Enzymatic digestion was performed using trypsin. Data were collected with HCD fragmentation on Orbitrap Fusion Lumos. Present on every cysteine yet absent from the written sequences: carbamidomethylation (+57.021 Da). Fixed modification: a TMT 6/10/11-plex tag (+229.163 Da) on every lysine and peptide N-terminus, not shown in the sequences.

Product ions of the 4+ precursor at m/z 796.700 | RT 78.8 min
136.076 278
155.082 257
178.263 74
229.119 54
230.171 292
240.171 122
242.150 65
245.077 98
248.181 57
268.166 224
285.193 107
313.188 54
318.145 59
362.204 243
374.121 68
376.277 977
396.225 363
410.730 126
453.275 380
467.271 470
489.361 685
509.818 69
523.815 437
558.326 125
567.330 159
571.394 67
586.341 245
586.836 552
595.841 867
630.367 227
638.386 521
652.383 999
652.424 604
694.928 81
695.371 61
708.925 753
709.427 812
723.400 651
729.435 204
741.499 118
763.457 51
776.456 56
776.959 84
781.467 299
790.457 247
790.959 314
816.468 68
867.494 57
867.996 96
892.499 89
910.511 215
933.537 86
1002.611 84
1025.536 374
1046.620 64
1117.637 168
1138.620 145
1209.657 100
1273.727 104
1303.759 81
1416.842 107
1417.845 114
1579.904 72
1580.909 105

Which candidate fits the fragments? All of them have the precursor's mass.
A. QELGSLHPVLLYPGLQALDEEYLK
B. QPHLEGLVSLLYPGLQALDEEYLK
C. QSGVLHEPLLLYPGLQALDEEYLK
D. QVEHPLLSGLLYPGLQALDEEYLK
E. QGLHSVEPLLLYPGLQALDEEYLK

D fits best.

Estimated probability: 0.98
Assigned peaks:
376.277	y1
489.361	y2
652.424	y3
781.467	y4
910.511	y5
1025.536	y6
1138.620	y7
1209.657	y8
586.341	b3
723.400	b4
362.204	b4++
410.730	b5++
933.537	b6
467.271	b6++
1046.620	b7
523.815	b7++
567.330	b8++
595.841	b9++
1303.759	b10
652.383	b10++
1416.842	b11
708.925	b11++
1579.904	b12
790.457	b12++
867.494	b14++
763.457	y4-H2O
892.499	y5-H2O
558.326	b8-H2O++
586.836	b9-H2O++
155.082	int(PG)
229.119	int(VE)
242.150	int(LQ)
245.077	int(DE)
268.166	int(PGL)
313.188	int(LQA)
318.145	int(YPG)
374.121	int(DEE)
396.225	int(PGLQ)
136.076	Imm-Y
230.171	tag ion
709.427	b11++ M+1
790.959	b12++ M+1
867.996	b14++ M+1
1417.845	b11 M+1
1580.909	b12 M+1